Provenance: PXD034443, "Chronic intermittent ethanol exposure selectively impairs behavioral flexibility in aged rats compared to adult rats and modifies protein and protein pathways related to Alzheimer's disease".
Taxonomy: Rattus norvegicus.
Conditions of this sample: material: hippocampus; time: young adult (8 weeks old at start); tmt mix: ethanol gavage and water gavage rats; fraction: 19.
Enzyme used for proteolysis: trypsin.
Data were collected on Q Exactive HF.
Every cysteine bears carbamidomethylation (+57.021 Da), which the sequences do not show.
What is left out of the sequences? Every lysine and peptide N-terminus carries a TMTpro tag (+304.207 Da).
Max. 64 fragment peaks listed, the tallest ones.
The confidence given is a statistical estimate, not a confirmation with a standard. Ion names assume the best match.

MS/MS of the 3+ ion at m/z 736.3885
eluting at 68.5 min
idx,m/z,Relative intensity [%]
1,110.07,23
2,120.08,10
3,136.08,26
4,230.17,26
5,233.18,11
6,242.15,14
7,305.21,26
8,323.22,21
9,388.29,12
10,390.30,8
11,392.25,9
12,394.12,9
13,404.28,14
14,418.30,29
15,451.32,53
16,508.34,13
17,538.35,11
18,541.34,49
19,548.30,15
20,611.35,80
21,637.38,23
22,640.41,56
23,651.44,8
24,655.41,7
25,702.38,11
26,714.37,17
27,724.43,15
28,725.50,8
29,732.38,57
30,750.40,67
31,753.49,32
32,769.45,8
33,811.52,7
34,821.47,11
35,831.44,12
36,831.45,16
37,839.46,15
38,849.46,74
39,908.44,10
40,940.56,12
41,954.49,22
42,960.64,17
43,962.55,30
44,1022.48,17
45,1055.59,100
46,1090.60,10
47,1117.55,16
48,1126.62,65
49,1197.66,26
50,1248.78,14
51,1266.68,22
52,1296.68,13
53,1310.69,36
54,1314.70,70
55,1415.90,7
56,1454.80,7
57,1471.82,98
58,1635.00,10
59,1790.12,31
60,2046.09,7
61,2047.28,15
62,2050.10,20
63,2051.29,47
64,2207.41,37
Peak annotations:
y1 +K 451.32
y2 +C 611.35
y3 +I 724.43
y4 +D 839.46
y5 +D 954.49
y6 +Y 1117.55
b3 +AGD 548.30
b5 +TT 750.40
b6 +V 849.46
b7 +L 962.55
b8 +Q 1090.60
b5-H2O 732.38
b6-H2O 831.45
a6 821.47
int YDD 394.12
Imm-Y 136.08
cleaved tag 305.21
Shortlist:
* AGDTTVLQYDDICK	0.99
PTMs: only the fixed ones
Chemical formula: C83[13C]14H157N19[15N]4O32S
Error: -0.0 ppm
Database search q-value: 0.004